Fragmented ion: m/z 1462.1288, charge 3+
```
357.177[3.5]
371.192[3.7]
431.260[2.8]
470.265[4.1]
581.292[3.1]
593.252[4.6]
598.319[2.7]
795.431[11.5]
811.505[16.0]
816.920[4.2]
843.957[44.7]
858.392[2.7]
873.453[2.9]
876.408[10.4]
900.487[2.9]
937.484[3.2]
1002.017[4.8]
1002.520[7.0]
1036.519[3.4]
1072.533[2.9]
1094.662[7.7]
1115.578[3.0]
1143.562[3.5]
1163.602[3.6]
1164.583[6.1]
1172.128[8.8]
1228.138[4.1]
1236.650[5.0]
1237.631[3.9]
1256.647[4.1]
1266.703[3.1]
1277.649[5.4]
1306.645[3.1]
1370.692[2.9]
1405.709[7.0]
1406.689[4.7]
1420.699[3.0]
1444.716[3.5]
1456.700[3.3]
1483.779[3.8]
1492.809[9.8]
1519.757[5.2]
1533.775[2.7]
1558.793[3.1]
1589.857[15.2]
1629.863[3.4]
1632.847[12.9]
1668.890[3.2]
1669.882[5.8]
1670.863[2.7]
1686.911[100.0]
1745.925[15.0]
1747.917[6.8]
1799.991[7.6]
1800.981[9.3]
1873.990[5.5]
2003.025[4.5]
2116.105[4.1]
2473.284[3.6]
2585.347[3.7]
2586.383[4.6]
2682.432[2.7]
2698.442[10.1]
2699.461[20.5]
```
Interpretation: VNLSQDLEHQLQNIIQELNLEILPPPED(cam)PSVPVALNIGK
Posterior probability: 80%
Other possibilities: VNLSQDLEHQLQNIIQELNLEILPPPE(cam)DPSVPVALNIGK (confidence 10%)
Organism: Homo sapiens
Fragment assignments for the leading candidate: internal QDL = 357.177; internal IQE = 371.192; y4 = 431.260; internal ELNL = 470.265; y15(2+) = 795.431; y8 = 811.505; b14(2+) = 816.920; y16(2+) = 843.957; b15(2+) = 873.453; y17(2+) = 900.487; b16(2+) = 937.484; b17(2+) = 1002.017; b17(2+) M+1 = 1002.520; b9 = 1036.519; y11 = 1094.662; b19(2+) = 1115.578; b20-17(2+) = 1163.602; b10 = 1164.583; b20(2+) = 1172.128; b21-17(2+) = 1228.138; b21(2+) = 1236.650; y12 = 1266.703; b11 = 1277.649; b12 = 1405.709; y14 = 1492.809; b13 = 1519.757; y15 = 1589.857; b14 = 1632.847; y16-18 = 1668.890; y16-17 = 1669.882; y16 = 1686.911; b15 = 1745.925; y17 = 1799.991; y17 M+1 = 1800.981; b16 = 1873.990; b17 = 2003.025; b18 = 2116.105; b22 = 2585.347; b23 = 2698.442; b23 M+1 = 2699.461

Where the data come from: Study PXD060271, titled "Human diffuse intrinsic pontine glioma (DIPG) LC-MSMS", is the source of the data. Biological source: Homo sapiens. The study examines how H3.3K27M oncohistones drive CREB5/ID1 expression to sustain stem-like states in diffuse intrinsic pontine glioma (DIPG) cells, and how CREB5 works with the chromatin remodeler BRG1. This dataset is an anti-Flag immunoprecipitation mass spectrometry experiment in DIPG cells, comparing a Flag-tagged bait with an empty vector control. Enzymatic digestion was performed using trypsin. The instrument was Q Exactive HF, and the fragmentation method was HCD.